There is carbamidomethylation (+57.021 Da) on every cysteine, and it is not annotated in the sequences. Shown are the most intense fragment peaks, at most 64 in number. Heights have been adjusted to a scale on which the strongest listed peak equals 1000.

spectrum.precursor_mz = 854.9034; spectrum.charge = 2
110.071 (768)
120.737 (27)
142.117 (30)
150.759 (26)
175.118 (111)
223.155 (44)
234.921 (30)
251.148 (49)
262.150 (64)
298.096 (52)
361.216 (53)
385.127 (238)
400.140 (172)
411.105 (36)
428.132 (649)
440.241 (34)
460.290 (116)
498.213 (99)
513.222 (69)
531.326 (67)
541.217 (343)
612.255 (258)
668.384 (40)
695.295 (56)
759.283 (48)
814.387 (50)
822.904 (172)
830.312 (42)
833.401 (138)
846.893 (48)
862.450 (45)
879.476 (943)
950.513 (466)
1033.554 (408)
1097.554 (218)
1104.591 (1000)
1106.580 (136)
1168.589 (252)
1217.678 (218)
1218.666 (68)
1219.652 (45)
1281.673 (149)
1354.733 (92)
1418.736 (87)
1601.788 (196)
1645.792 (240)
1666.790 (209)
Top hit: (+43.01)-SCHLAM(+15.99)APNHAVVSR
Posterior probability: 85%
Could also be: other (15%)
PTMs: carbamylation on the N-terminus and oxidation on M6; Theoretical neutral mass: 1707.7933 Da; Cleavages seen: 12 of 14; Protein: Lactotransferrin (LTF, P02788); Species: Homo sapiens; Order taken from the database: S1-C2, P8-N9
What each peak is:
  110.07 imm(H)
  175.12 y1
  223.16 int. HL-CO
  251.15 int. HL
  262.15 y2
  298.10 int. CH
  361.22 y3
  400.14 a3
  428.13 b3
  440.24 y8^2
  460.29 y4
  513.22 a4
  531.33 y5
  541.22 b4
  612.26 b5
  668.38 y6
  695.30 b6-CH4SO
  759.28 b6
  822.90 parent-CH4SO^2
  830.31 b7
  862.45 y8-NH3
  879.48 y8
  950.51 y9
  1033.55 y10-CH4SO
  1097.55 y10
  1104.59 y11-CH4SO
  1168.59 y11
  1217.68 y12-CH4SO
  1281.67 y12
  1354.73 y13-CH4SO
  1418.74 y13

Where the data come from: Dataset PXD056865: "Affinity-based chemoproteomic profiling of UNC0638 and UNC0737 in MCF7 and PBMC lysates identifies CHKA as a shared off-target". Origin (species): Homo sapiens. Sample details: strain: peripheral blood mononuclear cells; material: whole cell lysate; extract: affinity pull-down on immobilised UNC0965 (biotinylated UNC0638). The digesting enzyme was trypsin. Note that the instrument was Q Exactive. The peak lists were processed by MaxQuant, which moves fragments of known charge to their 1+ m/z.